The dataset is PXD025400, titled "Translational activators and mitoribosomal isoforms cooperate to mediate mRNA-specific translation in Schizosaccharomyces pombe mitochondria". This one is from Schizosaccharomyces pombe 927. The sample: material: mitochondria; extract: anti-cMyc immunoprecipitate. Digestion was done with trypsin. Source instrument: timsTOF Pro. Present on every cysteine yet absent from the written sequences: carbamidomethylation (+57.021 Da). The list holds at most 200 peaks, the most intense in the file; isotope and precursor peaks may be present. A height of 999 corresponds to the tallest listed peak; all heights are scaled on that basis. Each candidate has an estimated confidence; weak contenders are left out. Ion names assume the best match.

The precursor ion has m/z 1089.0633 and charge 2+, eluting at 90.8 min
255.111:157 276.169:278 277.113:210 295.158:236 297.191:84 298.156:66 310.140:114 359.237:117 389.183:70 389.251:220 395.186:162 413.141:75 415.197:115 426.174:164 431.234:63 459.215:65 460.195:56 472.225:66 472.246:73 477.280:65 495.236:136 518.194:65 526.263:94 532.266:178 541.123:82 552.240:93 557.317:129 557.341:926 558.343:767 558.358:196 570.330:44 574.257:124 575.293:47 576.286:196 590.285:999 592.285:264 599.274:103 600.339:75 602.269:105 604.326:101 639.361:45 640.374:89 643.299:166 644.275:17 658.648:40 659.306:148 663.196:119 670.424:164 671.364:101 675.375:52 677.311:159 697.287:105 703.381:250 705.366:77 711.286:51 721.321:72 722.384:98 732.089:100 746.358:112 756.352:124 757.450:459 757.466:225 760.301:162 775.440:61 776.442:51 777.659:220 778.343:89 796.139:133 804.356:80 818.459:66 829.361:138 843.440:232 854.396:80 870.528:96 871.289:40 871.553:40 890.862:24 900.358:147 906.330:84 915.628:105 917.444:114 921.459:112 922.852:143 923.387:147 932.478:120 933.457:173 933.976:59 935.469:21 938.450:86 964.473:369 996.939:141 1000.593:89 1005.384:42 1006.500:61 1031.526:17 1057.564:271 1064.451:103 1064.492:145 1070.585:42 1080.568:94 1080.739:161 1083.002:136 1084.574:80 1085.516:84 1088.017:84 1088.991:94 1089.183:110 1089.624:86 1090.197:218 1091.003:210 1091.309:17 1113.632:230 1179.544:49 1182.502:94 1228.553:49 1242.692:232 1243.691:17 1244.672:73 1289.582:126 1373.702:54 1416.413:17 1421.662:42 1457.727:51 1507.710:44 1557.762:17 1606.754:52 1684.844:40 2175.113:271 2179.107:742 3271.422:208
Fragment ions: 276.169 is y2 +TR; 389.251 is y3 +L; 557.341 is y5 +PA; 670.424 is y6 +L; 757.450 is y7 +S; 870.528 is y8 +L; 1113.632 is y10 +NE; 557.317 is y10^2; 1242.692 is y11 +E; 1373.702 is y12 +M; 932.478 is y16^2; 590.285 is b5; 703.381 is b6 +I; 935.469 is b8 +TM; 1064.492 is b9 +E; 1507.710 is b13; 1457.727 is y13-NH3; 917.444 is b8-H2O; 1289.582 is b11-H2O; 675.375 is a6; 1080.568 is precursor-NH3^2; 1243.691 is y11 13C
Proposed peptides:
#1 IVTM[Oxidation]EITMENELSLPALTR: 99%
Mods: oxidation on M4
Formula: C93H161N23O32S2
Error: +0.0 ppm
Matched intensity: 27%
Precursor neutral mass: 2176.112 Da